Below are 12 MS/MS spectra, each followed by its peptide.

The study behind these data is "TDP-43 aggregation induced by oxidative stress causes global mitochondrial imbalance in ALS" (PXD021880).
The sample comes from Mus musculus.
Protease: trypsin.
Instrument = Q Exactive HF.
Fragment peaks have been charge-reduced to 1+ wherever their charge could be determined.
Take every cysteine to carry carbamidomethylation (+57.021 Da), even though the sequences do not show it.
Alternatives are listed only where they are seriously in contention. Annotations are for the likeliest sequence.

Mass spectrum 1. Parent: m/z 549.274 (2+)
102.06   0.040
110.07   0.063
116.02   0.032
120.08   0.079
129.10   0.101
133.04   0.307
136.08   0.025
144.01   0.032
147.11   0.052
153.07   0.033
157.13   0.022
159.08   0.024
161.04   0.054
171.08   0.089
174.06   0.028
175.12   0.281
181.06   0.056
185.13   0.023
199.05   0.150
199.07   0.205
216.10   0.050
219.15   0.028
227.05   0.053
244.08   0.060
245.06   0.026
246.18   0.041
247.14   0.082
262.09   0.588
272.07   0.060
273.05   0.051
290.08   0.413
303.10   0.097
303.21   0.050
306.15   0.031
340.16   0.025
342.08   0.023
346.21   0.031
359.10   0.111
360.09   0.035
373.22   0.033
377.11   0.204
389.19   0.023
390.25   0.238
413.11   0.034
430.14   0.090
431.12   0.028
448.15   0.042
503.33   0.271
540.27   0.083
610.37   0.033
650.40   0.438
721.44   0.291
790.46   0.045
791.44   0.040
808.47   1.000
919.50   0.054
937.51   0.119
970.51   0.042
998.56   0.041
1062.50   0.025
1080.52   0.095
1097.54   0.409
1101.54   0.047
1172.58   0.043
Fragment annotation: 102.06 = imm. E; 120.08 = imm. F; 133.04 = a1; 159.08 = int SA; 175.12 = y1; 262.09 = a2; 272.07 = b2-H2O; 290.08 = b2; 303.21 = y2; 306.15 = int SAF; 359.10 = b3-H2O; 373.22 = y3-NH3; 377.11 = b3; 390.25 = y3; 430.14 = b4-H2O; 448.15 = b4; 503.33 = y4; 540.27 = precursor-H2O²⁺; 650.40 = y5; 721.44 = y6; 790.46 = y7-H2O; 791.44 = y7-NH3; 808.47 = y7; 919.50 = y8-H2O; 937.51 = y8; 1097.54 = precursor
Rank 1: CESAFLSKR
ID confidence: 99%
Modified residues: only the fixed ones; Molecular formula: C46H76N14O15S; Monoisotopic mass: 1096.5335 Da; Bond coverage: 8 of 8; Protein: Large ribosomal subunit protein eL24 (Rpl24, Q8BP67); Order not fixed by the main ion series: none

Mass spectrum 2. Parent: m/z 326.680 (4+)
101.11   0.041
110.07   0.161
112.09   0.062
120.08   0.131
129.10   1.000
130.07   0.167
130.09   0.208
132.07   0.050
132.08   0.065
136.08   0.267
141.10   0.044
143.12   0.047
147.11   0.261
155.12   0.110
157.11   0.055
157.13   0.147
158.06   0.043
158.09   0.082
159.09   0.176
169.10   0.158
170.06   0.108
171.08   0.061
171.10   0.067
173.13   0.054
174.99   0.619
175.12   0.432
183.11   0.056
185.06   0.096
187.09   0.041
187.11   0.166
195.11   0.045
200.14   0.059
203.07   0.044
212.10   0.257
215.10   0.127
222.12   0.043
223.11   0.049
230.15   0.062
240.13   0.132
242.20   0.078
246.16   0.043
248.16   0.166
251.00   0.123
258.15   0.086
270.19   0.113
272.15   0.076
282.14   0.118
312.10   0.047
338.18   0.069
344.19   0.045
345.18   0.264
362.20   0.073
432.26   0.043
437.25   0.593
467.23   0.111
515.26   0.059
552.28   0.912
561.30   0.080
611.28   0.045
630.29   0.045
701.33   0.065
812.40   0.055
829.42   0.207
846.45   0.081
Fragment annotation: 101.11 = a1; 129.10 = y1-H2O; 130.09 = y1-NH3; 147.11 = y1; 159.09 = imm. W; 183.11 = b2-NH3; 200.14 = b2; 230.15 = y2-H2O; 248.16 = y2; 344.19 = y3-H2O; 345.18 = y3-NH3; 362.20 = y3; 515.26 = b4; 812.40 = b7-NH3; 829.42 = b7
Rank 1: KAWEKADINTK
ID confidence: 99%
Modified residues: none; Molecular formula: C58H94N16O18; Monoisotopic mass: 1302.6932 Da; Bond coverage: 6 of 10; Order not fixed by the main ion series: K1-A2, W3-E4, K5-D7

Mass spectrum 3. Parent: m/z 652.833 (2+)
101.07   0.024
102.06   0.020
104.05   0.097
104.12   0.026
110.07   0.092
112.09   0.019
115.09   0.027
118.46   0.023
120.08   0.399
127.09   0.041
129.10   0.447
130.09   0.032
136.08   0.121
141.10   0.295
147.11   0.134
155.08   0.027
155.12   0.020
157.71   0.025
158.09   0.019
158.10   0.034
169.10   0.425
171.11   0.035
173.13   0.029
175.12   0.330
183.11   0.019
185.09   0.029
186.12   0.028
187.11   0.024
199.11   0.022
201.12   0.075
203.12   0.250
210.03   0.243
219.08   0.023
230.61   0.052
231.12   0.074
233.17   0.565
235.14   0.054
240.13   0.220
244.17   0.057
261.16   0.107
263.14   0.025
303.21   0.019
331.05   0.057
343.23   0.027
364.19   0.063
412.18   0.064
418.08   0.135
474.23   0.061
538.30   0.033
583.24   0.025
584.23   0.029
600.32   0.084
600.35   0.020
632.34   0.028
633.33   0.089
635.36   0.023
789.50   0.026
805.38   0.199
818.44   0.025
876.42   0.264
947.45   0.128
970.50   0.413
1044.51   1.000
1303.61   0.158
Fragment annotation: 102.06 = imm. E; 112.09 = imm. R-NH3; 120.08 = imm. F; 141.10 = int PA-CO; 158.09 = y1-NH3; 169.10 = int PA; 175.12 = y1; 233.17 = a2; 240.13 = int PAA; 261.16 = b2; 303.21 = y2; 412.18 = int PAAGD; 474.23 = y9²⁺; 633.33 = y5; 805.38 = y7; 876.42 = y8; 947.45 = y9; 1044.51 = y10
Rank 1: FLPAAGDENSKR
ID confidence: 99%
Modified residues: none; Molecular formula: C56H89N17O19; Monoisotopic mass: 1303.6521 Da; Bond coverage: 7 of 11; Protein: 28S rRNA (cytosine-C(5))-methyltransferase (Nop2, Q922K7); Order not fixed by the main ion series: F1-L2, G6-D7, E8-S10

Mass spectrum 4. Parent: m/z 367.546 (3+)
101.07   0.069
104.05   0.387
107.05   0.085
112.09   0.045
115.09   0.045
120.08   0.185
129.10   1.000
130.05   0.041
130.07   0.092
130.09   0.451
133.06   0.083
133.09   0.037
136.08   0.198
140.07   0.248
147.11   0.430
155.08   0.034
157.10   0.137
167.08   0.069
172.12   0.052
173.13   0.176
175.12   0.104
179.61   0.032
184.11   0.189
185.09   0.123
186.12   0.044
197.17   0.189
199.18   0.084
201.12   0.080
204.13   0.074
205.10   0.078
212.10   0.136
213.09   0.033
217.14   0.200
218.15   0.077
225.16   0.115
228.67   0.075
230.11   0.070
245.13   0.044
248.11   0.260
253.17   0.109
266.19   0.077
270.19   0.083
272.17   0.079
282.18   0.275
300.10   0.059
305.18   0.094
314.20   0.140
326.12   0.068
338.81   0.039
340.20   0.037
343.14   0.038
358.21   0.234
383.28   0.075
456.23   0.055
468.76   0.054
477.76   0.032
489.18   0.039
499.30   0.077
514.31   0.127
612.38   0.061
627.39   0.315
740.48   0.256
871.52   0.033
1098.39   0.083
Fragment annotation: 101.07 = a1; 104.05 = imm. M; 112.09 = imm. R-NH3; 129.10 = y1-H2O; 130.09 = y1-NH3; 147.11 = y1; 179.61 = y4²⁺; 186.12 = y2-H2O; 204.13 = y2; 212.10 = b2-H2O; 213.09 = b2-NH3; 230.11 = b2; 314.20 = y6²⁺; 340.20 = y4-H2O; 343.14 = b3-H2O; 358.21 = y4; 383.28 = int LLR; 456.23 = b4-H2O; 468.76 = b9-H2O²⁺; 477.76 = b9²⁺; 514.31 = y5; 627.39 = y6; 740.48 = y7; 871.52 = y8
Rank 1: QTMLLRPGGK
ID confidence: 99%
Modified residues: none; Molecular formula: C47H85N15O13S; Monoisotopic mass: 1099.6172 Da; Bond coverage: 7 of 9; Protein: CCAAT/enhancer-binding protein zeta (Cebpz, P53569); Order not fixed by the main ion series: Q1-T2, P7-G8

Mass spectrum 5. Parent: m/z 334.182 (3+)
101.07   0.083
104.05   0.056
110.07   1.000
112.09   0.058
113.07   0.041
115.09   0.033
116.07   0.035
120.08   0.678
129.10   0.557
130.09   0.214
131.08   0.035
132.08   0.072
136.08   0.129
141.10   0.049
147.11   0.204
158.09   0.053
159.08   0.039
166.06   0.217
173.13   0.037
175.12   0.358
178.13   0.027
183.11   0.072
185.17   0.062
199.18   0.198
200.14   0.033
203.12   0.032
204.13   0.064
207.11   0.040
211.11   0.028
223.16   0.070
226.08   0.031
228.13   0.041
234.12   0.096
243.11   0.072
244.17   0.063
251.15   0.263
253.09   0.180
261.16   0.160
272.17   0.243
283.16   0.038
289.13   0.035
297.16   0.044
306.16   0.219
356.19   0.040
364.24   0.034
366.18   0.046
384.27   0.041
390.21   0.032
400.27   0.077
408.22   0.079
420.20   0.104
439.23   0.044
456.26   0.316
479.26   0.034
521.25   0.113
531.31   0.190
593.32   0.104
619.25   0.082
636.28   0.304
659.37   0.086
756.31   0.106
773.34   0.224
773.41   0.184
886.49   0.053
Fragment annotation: 110.07 = imm. H; 112.09 = imm. R-NH3; 120.08 = imm. F; 129.10 = y1-H2O; 130.09 = y1-NH3; 131.08 = y3²⁺; 147.11 = y1; 204.13 = y2; 261.16 = y3; 297.16 = b5²⁺; 366.18 = y7²⁺; 408.22 = y4; 439.23 = b4-NH3; 456.26 = b4; 593.32 = b5
Rank 1: RLADHFGGK
ID confidence: 99%
Modified residues: none; Molecular formula: C44H69N15O12; Monoisotopic mass: 999.5250 Da; Bond coverage: 6 of 8; Order not fixed by the main ion series: R1-L2, A3-D4

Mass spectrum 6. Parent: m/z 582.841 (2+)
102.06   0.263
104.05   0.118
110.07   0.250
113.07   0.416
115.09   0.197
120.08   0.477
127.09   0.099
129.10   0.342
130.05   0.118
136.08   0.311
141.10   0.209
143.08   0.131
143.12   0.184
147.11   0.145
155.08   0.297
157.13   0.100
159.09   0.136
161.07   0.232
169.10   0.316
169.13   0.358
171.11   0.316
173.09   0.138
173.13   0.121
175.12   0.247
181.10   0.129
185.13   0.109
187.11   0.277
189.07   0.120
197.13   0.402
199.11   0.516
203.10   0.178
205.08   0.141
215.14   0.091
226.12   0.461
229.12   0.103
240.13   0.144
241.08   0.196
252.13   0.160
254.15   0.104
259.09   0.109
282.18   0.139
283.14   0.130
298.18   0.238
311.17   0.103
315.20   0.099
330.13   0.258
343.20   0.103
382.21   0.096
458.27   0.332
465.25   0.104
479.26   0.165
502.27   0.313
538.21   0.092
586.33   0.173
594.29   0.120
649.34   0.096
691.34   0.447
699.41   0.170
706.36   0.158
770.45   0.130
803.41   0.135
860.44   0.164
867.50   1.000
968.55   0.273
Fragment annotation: 169.13 = a2; 175.12 = y1; 197.13 = b2; 282.18 = int PAL; 298.18 = b3; 458.27 = y4; 586.33 = y5; 699.41 = y6; 770.45 = y7; 867.50 = y8; 968.55 = y9
Rank 1: VPTPALQPVSR
ID confidence: 99%
Modified residues: none; Molecular formula: C52H89N15O15; Monoisotopic mass: 1163.6663 Da; Bond coverage: 7 of 10; Protein: Signal-induced proliferation-associated 1-like protein 2 (Sipa1l2, Q80TE4); Order not fixed by the main ion series: V1-P2, P8-S10

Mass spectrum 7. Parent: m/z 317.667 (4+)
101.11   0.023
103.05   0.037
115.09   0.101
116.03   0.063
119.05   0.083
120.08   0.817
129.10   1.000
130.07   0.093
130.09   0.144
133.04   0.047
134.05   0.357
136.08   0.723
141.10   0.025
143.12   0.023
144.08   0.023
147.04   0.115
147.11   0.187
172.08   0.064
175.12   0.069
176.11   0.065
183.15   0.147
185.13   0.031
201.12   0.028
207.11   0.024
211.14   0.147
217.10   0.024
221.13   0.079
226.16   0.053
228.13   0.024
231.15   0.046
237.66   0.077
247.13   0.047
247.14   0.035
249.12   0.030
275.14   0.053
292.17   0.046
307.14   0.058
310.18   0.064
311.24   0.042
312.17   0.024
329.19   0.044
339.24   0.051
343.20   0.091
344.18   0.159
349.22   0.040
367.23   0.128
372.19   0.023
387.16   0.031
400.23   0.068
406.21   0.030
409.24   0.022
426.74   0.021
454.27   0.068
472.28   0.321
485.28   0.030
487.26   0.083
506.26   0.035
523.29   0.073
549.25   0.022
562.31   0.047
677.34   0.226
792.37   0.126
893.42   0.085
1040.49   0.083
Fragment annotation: 101.11 = imm. K; 120.08 = imm. F; 129.10 = y1-H2O; 130.09 = y1-NH3; 133.04 = imm. C(cam); 147.11 = y1; 211.14 = b2-NH3; 307.14 = y2; 387.16 = int DDR; 406.21 = y3; 562.31 = y4; 677.34 = y5; 792.37 = y6; 893.42 = y7; 1040.49 = y8
Rank 1: VKFTDDRVCK
ID confidence: 99%
Modified residues: only the fixed ones; Molecular formula: C54H90N16O17S; Monoisotopic mass: 1266.6391 Da; Bond coverage: 8 of 9; Protein: Putative RNA-binding protein Luc7-like 1 (Luc7l, Q9CYI4); Order not fixed by the main ion series: V1-K2

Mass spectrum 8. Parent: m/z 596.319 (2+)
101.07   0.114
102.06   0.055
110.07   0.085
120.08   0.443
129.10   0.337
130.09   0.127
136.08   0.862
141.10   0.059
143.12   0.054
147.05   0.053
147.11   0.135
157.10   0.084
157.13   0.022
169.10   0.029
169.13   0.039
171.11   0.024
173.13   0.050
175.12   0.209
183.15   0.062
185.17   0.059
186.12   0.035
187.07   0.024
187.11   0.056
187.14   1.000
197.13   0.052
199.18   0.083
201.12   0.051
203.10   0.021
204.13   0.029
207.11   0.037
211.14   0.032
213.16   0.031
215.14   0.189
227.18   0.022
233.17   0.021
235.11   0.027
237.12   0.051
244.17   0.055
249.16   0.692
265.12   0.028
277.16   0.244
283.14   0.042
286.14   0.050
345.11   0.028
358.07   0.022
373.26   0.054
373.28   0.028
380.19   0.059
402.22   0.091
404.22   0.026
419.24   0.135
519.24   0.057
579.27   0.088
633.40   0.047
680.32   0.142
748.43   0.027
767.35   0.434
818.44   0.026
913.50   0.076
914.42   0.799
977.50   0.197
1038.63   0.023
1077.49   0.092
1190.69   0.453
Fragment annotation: 129.10 = y1-H2O; 130.09 = y1-NH3; 147.11 = y1; 187.14 = a2; 197.13 = b2-H2O; 215.14 = b2; 345.11 = int DND; 373.28 = y3; 633.40 = y5; 748.43 = y6; 913.50 = y8-CH4SO; 977.50 = y8
Rank 1: TLDNDIM[Oxidation]LIK
ID confidence: 99%
Modified residues: oxidation on M7; Molecular formula: C51H90N12O18S; Monoisotopic mass: 1190.6217 Da; Bond coverage: 5 of 9; Order not fixed by the main ion series: T1-L2, D3-N4, I6-M7

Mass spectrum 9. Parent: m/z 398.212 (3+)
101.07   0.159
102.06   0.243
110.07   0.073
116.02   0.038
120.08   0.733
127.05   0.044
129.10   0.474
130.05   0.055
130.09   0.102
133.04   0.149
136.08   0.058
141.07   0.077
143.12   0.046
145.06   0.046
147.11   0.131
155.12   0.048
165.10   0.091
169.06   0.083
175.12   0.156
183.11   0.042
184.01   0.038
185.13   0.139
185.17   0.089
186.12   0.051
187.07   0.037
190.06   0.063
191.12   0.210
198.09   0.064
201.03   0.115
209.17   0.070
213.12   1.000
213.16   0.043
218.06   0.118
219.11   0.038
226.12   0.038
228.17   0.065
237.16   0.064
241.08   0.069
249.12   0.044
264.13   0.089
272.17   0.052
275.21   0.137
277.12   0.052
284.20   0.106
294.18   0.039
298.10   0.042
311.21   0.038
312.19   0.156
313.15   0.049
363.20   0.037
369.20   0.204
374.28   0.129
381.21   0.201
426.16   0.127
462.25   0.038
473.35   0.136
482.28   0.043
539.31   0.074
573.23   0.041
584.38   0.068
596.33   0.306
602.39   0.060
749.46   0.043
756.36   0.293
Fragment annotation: 101.07 = a1; 102.06 = imm. E; 120.08 = imm. F; 129.10 = y1-H2O; 130.09 = y1-NH3; 147.11 = y1; 169.06 = b2-NH3; 275.21 = y2; 298.10 = b3-NH3; 374.28 = y3; 426.16 = b4-H2O; 473.35 = y4; 573.23 = b5-H2O; 584.38 = y5-H2O; 602.39 = y5; 749.46 = y6
Rank 1: QGEEFEVVKK
ID confidence: 99%
Modified residues: none; Molecular formula: C53H85N13O18; Monoisotopic mass: 1191.6136 Da; Bond coverage: 6 of 9; Protein: RNA exonuclease 4 (Rexo4, Q6PAQ4); Order not fixed by the main ion series: Q1-E4

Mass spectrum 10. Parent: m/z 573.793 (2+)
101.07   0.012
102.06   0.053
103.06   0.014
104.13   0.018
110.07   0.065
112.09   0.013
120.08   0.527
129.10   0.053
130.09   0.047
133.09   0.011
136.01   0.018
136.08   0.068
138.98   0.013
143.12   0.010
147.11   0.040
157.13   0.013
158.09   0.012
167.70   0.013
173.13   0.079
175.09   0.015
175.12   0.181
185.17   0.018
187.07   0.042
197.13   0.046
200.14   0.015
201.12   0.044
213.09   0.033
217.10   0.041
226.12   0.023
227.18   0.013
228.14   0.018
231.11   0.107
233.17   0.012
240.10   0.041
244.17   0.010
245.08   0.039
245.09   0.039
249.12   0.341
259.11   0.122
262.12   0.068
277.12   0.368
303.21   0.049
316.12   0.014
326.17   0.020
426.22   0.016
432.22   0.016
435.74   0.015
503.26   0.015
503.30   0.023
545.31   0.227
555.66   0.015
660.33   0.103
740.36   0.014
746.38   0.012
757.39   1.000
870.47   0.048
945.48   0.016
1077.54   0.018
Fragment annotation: 101.07 = imm. Q; 102.06 = a1; 112.09 = imm. R-NH3; 120.08 = imm. F; 158.09 = y1-NH3; 175.12 = y1; 213.09 = int PD; 249.12 = a2; 259.11 = b2-H2O; 277.12 = b2; 326.17 = int IPD; 432.22 = y3; 435.74 = y7²⁺; 545.31 = y4; 660.33 = y5; 740.36 = y6-NH3; 757.39 = y6; 870.47 = y7
Rank 1: EFIPDIQER
ID confidence: 99%
Modified residues: none; Molecular formula: C51H79N13O17; Monoisotopic mass: 1145.5717 Da; Bond coverage: 6 of 8; Protein: Transcription termination factor 1 (Ttf1, Q62187); Order not fixed by the main ion series: E1-F2, Q7-E8

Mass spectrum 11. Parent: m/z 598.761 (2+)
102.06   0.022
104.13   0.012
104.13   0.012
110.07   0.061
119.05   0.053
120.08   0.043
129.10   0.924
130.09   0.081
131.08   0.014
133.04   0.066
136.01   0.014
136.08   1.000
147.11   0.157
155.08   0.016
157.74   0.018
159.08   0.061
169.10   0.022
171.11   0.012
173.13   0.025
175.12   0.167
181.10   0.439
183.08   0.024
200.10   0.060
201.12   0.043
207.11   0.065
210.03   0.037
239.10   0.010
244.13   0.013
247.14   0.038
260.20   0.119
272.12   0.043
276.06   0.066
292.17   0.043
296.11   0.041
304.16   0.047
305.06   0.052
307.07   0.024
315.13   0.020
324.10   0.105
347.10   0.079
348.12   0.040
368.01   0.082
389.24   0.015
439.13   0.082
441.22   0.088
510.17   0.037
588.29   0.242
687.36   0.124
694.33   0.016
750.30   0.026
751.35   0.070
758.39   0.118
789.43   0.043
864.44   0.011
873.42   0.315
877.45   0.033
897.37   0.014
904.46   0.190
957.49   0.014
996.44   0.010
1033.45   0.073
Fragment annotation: 102.06 = imm. E; 110.07 = imm. H; 120.08 = imm. F; 133.04 = imm. C(cam); 136.08 = imm. Y; 171.11 = int AV; 175.12 = y1; 247.14 = int VF; 276.06 = int CD; 296.11 = a2; 304.16 = y2; 324.10 = b2; 347.10 = int CDA; 439.13 = b3; 441.22 = y3; 510.17 = b4; 588.29 = y4; 687.36 = y5; 758.39 = y6; 873.42 = y7; 1033.45 = y8
Rank 1: YCDAVFHER
ID confidence: 99%
Modified residues: only the fixed ones; Molecular formula: C52H73N15O16S; Monoisotopic mass: 1195.5080 Da; Bond coverage: 8 of 8; Protein: Transcriptional repressor CTCF (Ctcf, Q61164); Order not fixed by the main ion series: none

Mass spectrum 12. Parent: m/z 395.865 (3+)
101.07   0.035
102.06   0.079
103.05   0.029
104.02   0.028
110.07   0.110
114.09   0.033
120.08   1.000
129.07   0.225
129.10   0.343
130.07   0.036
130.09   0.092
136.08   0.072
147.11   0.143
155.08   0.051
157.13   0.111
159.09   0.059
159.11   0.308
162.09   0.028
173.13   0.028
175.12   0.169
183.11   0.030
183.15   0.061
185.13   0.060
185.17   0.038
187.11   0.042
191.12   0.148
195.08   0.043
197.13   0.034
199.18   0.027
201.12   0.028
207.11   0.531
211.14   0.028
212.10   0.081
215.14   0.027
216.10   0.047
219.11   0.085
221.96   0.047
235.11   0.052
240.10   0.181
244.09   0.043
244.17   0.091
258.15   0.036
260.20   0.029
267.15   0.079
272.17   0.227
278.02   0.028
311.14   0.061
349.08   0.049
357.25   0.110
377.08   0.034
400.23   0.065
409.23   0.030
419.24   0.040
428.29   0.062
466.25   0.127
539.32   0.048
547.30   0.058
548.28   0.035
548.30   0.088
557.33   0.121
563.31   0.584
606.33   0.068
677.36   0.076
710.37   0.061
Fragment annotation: 101.07 = imm. Q; 102.06 = a1; 110.07 = imm. H; 120.08 = imm. F; 175.12 = y1; 240.10 = b2-H2O; 272.17 = y2; 311.14 = b3-H2O; 409.23 = y3; 466.25 = y4; 563.31 = y5; 710.37 = y6
Rank 1: EQAFFPGHPR
ID confidence: 99%
Modified residues: none; Molecular formula: C55H76N16O14; Monoisotopic mass: 1184.5727 Da; Bond coverage: 6 of 9; Protein: OTTMUSG00000019138 protein (Gm10439, Q32MH1); Order not fixed by the main ion series: E1-F4